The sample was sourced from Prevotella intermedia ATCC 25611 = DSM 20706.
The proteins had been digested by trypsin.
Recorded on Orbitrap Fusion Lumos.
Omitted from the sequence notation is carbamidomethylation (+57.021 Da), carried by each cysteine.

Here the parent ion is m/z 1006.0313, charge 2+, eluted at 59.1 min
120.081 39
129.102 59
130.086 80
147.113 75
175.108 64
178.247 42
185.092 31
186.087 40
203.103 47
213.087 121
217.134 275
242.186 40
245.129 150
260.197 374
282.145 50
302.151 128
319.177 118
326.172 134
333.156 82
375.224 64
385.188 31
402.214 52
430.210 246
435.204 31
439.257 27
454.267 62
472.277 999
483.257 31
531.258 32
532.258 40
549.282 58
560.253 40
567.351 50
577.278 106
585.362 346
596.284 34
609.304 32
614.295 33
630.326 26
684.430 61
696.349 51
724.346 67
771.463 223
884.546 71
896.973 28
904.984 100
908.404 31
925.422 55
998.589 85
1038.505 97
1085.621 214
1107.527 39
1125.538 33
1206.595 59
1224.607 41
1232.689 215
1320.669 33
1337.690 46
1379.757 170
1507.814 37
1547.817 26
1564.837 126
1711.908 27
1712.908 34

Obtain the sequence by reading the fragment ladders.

Precursor record: m/z 1006.0313 | charge 2+ | neutral mass 2010.048 Da.

Here is the y series, read from the C-terminus and starting from water plus a proton (19.018):
y1 147.113: +128.095 = K
y2 260.197: +113.084 = L/I
y3 375.224: +115.027 = D
y4 472.277: +97.053 = P
y5 585.362: +113.085 = L/I
y6 684.430: +99.068 = V
y7 771.463: +87.033 = S
y8 884.546: +113.083 = L/I
y9 998.589: +114.043 = N
y10 1085.621: +87.032 = S
y11 1232.689: +147.068 = F
y12 1379.757: +147.068 = F
y13 1507.814: +128.057 = Q
y14 1564.837: +57.023 = G
y15 1711.908: +147.071 = F
MH+ exceeds the last y ion by 299.15, corresponding to a gap consistent with L/I + W

So far the sequence reads {299.15}FGQFFSNLSVLPDLK, with masses in place of the unread parts. I and L are not distinguished.

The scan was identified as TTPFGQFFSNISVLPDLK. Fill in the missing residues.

TTP accounts for the 299.15 gap (calc. 299.148).
The whole peptide comes to 2010.046 Da, against 2010.048 measured.

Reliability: very high, 99%
Marked peaks: Imm-F at 120.081; y1-H2O at 129.102; y1-NH3 at 130.086; y1 at 147.113; a2 at 175.108; b2-H2O at 185.092; int(GQ) at 186.087; b2 at 203.103; int(PD) at 213.087; int(PF-CO) at 217.134; y2-H2O at 242.186; int(PF) at 245.129; y2 at 260.197; b3-H2O at 282.145; int(PFG) at 302.151; int(LPD) at 326.172; int(FGQ) at 333.156; y3 at 375.224; int(PFGQ) at 430.210; int(LPDL) at 439.257; y4-H2O at 454.267; y4 at 472.277; y5-H2O at 567.351; int(PFGQF) at 577.278; y5 at 585.362; b6-H2O at 614.295; y6 at 684.430; int(PFGQFF) at 724.346; y7 at 771.463; y8 at 884.546; y16(2+) at 904.984; y9 at 998.589; y10 at 1085.621; y11 at 1232.689; y12 at 1379.757; y13 at 1507.814; y14-NH3 at 1547.817; y14 at 1564.837; y15 at 1711.908; y15 isotope at 1712.908